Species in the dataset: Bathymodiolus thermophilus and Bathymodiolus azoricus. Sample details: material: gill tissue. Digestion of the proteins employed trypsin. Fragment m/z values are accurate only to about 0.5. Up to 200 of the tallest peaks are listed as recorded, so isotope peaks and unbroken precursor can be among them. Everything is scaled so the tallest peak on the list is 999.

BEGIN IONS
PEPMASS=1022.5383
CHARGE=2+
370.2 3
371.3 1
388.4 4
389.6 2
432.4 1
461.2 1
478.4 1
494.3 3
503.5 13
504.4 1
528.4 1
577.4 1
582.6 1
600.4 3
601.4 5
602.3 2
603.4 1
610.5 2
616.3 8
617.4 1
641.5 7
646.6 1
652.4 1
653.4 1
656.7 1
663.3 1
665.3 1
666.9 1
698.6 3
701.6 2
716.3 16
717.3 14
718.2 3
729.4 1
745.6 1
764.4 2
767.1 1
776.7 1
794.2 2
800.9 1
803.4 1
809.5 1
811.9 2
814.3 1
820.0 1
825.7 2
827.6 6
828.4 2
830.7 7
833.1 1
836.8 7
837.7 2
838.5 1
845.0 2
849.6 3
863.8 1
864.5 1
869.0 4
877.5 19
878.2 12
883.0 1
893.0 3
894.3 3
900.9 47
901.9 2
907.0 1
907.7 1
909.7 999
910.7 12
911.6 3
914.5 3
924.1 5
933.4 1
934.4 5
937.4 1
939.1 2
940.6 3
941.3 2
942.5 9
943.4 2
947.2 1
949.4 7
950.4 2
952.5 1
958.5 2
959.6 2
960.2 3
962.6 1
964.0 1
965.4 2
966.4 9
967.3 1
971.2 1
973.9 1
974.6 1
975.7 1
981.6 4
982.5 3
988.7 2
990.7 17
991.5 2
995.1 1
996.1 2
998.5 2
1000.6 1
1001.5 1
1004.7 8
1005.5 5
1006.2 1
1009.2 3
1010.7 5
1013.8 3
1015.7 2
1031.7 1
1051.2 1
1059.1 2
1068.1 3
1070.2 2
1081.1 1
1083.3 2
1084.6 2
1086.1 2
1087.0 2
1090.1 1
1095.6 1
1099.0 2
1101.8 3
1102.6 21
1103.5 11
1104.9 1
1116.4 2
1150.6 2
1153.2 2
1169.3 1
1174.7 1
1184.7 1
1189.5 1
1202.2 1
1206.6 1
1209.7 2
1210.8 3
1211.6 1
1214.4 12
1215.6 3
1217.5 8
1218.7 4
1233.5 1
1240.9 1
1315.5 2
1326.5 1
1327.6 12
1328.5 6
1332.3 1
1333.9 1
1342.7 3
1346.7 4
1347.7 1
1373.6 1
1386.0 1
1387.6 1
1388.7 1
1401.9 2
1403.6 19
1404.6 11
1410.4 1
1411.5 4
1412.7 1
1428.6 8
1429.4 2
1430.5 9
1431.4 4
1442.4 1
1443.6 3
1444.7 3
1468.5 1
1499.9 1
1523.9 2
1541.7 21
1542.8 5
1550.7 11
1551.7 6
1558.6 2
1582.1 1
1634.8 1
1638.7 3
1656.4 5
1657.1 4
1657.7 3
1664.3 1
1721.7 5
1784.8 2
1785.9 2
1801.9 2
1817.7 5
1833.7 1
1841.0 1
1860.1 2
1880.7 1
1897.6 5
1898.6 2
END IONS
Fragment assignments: y17²⁺ 909.7, y10 1102.6, b15 1541.7, y10 iso1 1103.5, b15 iso1 1542.8
Top candidate: ILPGIM[Oxidation]GEDSGQLTLDQLK (good, 90%)
Mods: oxidation on M6; Bonds covered: 3 of 18